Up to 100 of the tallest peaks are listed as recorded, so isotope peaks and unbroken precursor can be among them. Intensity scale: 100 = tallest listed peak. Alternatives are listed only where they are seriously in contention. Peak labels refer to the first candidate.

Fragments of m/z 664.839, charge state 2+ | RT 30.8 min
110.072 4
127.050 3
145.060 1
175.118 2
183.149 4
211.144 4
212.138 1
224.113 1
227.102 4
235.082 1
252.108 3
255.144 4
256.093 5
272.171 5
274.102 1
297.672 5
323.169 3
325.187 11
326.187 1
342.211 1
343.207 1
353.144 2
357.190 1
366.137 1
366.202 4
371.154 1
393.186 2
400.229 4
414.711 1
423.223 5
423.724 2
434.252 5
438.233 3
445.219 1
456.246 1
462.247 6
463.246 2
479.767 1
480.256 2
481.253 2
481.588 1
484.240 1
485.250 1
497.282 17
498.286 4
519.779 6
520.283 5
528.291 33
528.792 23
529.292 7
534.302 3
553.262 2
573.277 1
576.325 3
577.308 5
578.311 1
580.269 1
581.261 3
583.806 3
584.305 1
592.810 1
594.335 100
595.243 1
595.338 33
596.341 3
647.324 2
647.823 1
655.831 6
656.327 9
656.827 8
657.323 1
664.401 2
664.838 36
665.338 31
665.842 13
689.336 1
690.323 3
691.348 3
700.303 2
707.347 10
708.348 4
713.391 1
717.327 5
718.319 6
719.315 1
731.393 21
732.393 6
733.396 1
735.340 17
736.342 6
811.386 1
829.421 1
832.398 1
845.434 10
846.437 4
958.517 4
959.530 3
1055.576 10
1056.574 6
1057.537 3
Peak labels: 175.118 = y1; 272.171 = y2; 343.207 = y3; 400.229 = y4; 497.282 = y5; 594.335 = y6; 297.672 = y6^2; 731.393 = y7; 366.202 = y7^2; 845.434 = y8; 423.223 = y8^2; 958.517 = y9; 479.767 = y9^2; 1055.576 = y10; 528.291 = y10^2; 592.810 = y11^2; 145.060 = b2; 274.102 = b3; 371.154 = b4; 484.240 = b5; 735.340 = b7; 832.398 = b8; 255.144 = y2-NH3; 480.256 = y5-NH3; 577.308 = y6-NH3; 414.711 = y8-NH3^2; 519.779 = y10-NH3^2; 583.806 = y11-H2O^2; 127.050 = b2-H2O; 256.093 = b3-H2O; 353.144 = b4-H2O; 580.269 = b6-H2O; 581.261 = b6-NH3; 717.327 = b7-H2O; 718.319 = b7-NH3; 456.246 = a5; 707.347 = a7; 655.831 = precursor-H2O^2; 656.327 = precursor-NH3^2; 664.838 = precursor^2; 183.149 = internal-PL-CO; 211.144 = internal-PL; 224.113 = internal-NH-CO; 227.102 = internal-EP; 252.108 = internal-NH; 323.169 = internal-PPGA; 325.187 = internal-PLN; 462.247 = internal-PLNH; 110.072 = immonium H; 326.187 = internal-PLN 13C; 423.724 = y8^2 13C; 463.246 = internal-PLNH 13C; 498.286 = y5 13C; 520.283 = y10-NH3^2 13C; 528.792 = y10^2 13C; 529.292 = y10^2 13C2; 578.311 = y6-NH3 13C; 584.305 = y11-H2O^2 13C; 595.338 = y6 13C; 596.341 = y6 13C2; 656.827 = precursor-NH3^2 13C; 657.323 = precursor-NH3^2 13C2; 665.338 = precursor^2 13C; 665.842 = precursor^2 13C2; 708.348 = a7 13C; 719.315 = b7-NH3 13C; 732.393 = y7 13C; 733.396 = y7 13C2; 736.342 = b7 13C; 846.437 = y8 13C; 1056.574 = y10 13C
Top candidate: GSEPLNHPPGAPR
Probability: 99%
Explained intensity: 91%
Source protein: Nesprin-4 (SYNE4, Q8N205)
Protein positions: 12-24
Precursor neutral mass: 1327.663 Da
Residues whose order the peaks leave open: G1-S2

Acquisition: Sampled organism(s): Homo sapiens. Precursors were fragmented using HCD.